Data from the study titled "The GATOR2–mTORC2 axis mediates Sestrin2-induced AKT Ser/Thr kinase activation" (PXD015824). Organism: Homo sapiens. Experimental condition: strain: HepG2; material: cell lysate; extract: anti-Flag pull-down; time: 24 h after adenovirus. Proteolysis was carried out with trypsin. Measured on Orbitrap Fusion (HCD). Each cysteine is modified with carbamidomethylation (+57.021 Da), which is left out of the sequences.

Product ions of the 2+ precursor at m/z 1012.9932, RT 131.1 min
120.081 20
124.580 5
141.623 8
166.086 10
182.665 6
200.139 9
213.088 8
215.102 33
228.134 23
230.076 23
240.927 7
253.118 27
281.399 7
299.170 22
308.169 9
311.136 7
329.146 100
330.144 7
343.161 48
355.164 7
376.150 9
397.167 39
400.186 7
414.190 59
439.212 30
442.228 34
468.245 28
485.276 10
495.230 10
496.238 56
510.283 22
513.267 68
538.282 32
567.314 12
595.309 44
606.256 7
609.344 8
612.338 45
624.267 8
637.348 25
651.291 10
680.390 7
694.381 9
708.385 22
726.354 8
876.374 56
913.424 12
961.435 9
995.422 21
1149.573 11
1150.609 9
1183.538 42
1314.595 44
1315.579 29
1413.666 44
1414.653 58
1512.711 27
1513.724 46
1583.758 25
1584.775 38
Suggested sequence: VDNLAVVMGLHPDYFTSF
Estimated probability: 99%
Not ruled out: -
Monoisotopic mass: 2023.9713 Da
Mass error: +0.2 ppm
Cleavages seen: 10 of 17
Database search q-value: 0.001
From protein: Sestrin-2 (SESN2, P58004)
Position in protein: 76-93
Organism: Homo sapiens
Order taken from the database: V1-D2, G9-H11, P12-T16
Fragment matches:
166.086	y(1)
253.118	y(2)
876.374	y(7)
1183.538	y(10)
1314.595	y(11)
1413.666	y(12)
1512.711	y(13)
1583.758	y(14)
215.102	b(2)
329.146	b(3)
442.228	b(4)
513.267	b(5)
612.338	b(6)
995.422	y(8)-H2O
311.136	b(3)-H2O
496.238	b(5)-NH3
595.309	b(6)-NH3
694.381	b(7)-NH3
200.139	NL-CO internal
213.088	PD internal
228.134	NL internal
230.076	DN internal
299.170	NLA internal
308.169	GLH internal
343.161	DNL internal
376.150	PDY internal
439.212	MGLH internal
624.267	PDYFT internal
120.081	immonium F
1513.724	y(13) iso1